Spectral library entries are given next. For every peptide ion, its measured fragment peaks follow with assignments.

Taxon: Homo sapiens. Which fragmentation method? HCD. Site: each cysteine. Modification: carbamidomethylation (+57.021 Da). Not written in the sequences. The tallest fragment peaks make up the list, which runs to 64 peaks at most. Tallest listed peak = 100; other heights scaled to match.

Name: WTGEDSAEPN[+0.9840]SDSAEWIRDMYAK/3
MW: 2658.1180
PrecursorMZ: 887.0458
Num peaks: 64
110.071 9
120.081 8
129.102 17 y1-H2O+
130.065 18
130.086 6 y1-NH3+
132.081 6
134.993 8
136.076 9 imm(Y)
147.113 10 y1+
159.077 8 internal TG
159.091 44 imm(W)
170.060 7
170.096 7
175.119 5
215.118 6
216.113 5
218.150 8 y2+
242.129 9
260.139 16 a2+
266.125 7
271.107 14
288.137 17 b2+
327.146 5 b3-H2O+
381.213 4 y3+
403.145 8 internal TGED
415.145 8 internal PN[+0.9840]SD
429.175 4
457.176 4
474.198 6 b4+
512.254 10 y4+
572.201 8
589.217 8
641.220 8
659.228 5
669.366 9
672.248 4
685.340 5 y11++
702.260 6
712.263 5
783.386 6 y6+
786.363 20 y13++
819.850 4
843.877 11 y14++
844.366 9
876.337 6 b8+
881.062 4
883.392 9 y15-H2O++
883.897 12 y15-NH3++
892.402 100 y15++
947.916 10 y16-H2O++
956.924 10 y16++
992.443 11 y17++
1021.507 6
1035.961 14 y18++
1082.539 6 y8+
1093.474 11 y19++
1158.501 6
1186.506 26 y21++
1197.047 5
1237.037 10 y22++
1238.016 10
1369.658 7 y11+
1571.731 6 y13+
1783.794 11 y15+
Match confidence: 0.99

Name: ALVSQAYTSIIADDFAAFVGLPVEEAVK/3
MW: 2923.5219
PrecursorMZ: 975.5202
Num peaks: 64
120.081 41 imm(F)
157.134 6 a2+
185.129 14 b2+
197.130 6 internal PV
219.114 6 internal FA
219.149 4
284.010 7
284.198 12 b3+
287.135 4 internal SQA
297.030 3
302.100 10 internal ADD
315.041 6
317.220 6 y3+
326.172 8 internal PVE
334.141 4 internal DFA
386.208 3 internal VSQA
415.185 9 internal IADD
446.262 12 y4+
449.167 6 internal ADDF
455.213 9 internal PVEE
496.995 11
509.994 40
520.204 6
526.251 15 internal PVEEA
552.317 2 b6-H2O+
553.302 3 b6-NH3+
570.328 12 b6+
574.323 4
575.316 7
590.903 8
609.844 5
625.319 8 internal PVEEAV
667.953 7
681.965 4
696.360 5
705.957 8
716.357 6 b7-NH3+
720.960 10
722.974 14
724.969 14
725.379 4
728.970 2
733.389 12 b7+
771.427 70 y7+
771.569 2
795.429 7
798.401 5
816.415 3
817.421 5 b8-NH3+
833.921 7
834.430 13 b8+
884.510 21 y8+
903.465 5 b9-H2O+
921.464 6 b9+
941.533 100 y9+
1016.546 19 b10-H2O+
1034.560 9 b10+
1040.605 31 y10+
1147.643 9 b11+
1168.561 3
1187.674 24 y11+
1258.699 12 y12+
1329.745 5 y13+
1448.738 12 b14+
Match confidence: 0.99

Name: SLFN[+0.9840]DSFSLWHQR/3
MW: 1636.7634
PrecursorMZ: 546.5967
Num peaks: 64
110.071 4 imm(H)
120.081 52 imm(F)
128.107 5
136.076 4
159.092 3 imm(W)
173.128 100 a2+
175.119 10 y1+
185.056 3 internal DS-H2O
201.123 15 b2+
203.066 3 internal DS
203.102 2
207.113 5 internal SF-CO
217.097 6 internal SF-H2O
231.061 3 internal N[+0.9840]D
231.097 4
233.163 2
235.108 9 internal SF
249.160 3
263.102 9 internal FN[+0.9840]
266.124 2 internal HQ
286.150 3 y2-NH3+
300.082 4 internal N[+0.9840]DS-H2O
303.177 15 y2+
304.129 2
318.093 5 internal N[+0.9840]DS
324.146 2 internal WH
332.123 2
378.130 6 internal FN[+0.9840]D
389.217 1
413.719 4 y6++
419.156 3
420.145 1
423.212 3 y3-NH3+
437.164 2 internal DSFS
440.236 26 y3+
447.150 6
465.161 5 internal FN[+0.9840]DS
487.254 2 y7++
487.756 3 y7++ isotope
530.771 5 y8++
534.185 2
579.277 2 y9-H2O++
588.285 9 y9++
609.291 2 y4-NH3+
626.315 33 y4+
636.798 1 y10-H2O++
637.294 2
645.797 12 y10++
647.272 2 b6-H2O+
648.413 2
649.410 3
710.325 2 y11-H2O++
719.331 16 y11++
739.401 12 y5+
748.481 3
809.410 3 y6-NH3+
815.290 5
817.291 1
826.431 33 y6+
861.567 2
973.497 10 y7+
1060.534 7 y8+
1175.563 7 y9+
1290.582 3 y10+
Match confidence: 0.99